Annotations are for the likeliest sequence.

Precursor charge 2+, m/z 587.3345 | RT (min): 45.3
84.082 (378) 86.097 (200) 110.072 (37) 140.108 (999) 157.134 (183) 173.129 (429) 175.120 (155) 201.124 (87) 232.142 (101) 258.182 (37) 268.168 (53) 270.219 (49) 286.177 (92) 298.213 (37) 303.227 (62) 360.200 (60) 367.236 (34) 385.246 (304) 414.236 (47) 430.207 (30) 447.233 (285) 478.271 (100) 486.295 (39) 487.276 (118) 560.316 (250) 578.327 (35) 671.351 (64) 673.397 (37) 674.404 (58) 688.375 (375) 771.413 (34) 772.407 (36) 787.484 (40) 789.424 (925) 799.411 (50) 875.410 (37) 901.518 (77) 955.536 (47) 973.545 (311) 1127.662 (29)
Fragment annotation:
y1: 175.12
y2: 232.14
y3: 360.20
y4: 447.23
y5: 560.32
y6: 688.38
y7: 789.42
y8: 973.55
y8 2+: 487.28
b2: 201.12
b3: 385.25
b4: 486.30
y4-NH3: 430.21
y6-NH3: 671.35
y7-H2O: 771.41
y8-H2O: 955.54
y8-H2O 2+: 478.27
b3-H2O: 367.24
a2: 173.13
precursor-H2O 2+: 578.33
internal K[Propionyl]T-CO: 258.18
internal K[Propionyl]T-H2O: 268.17
internal LK[Propionyl]-CO: 270.22
internal K[Propionyl]T: 286.18
internal LK[Propionyl]: 298.21
internal K[Propionyl]TQ: 414.24
imm. L/I: 86.10
Peptide candidates:
* SLK[Propionyl]TQLSQGR (0.90)
Modifications: propionylation on K3; Molecular formula: C49H88N16O17; Precursor mass error: +2.6 ppm; Bonds covered: 8 of 9; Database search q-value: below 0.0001; From protein: Protein LSM14 homolog A (LSM14A, Q8ND56); Organism: Homo sapiens; Observed mass: 1172.654 Da; Residues whose order the peaks leave open: S1-L2

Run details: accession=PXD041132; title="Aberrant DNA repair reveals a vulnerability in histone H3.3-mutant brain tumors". Organism(s): Homo sapiens. Experimental condition: strain: U2OS; material: cells (histone gel bands from total extract). Digestion was done with trypsin. Spectra from Q Exactive HF, fragmentation method HCD.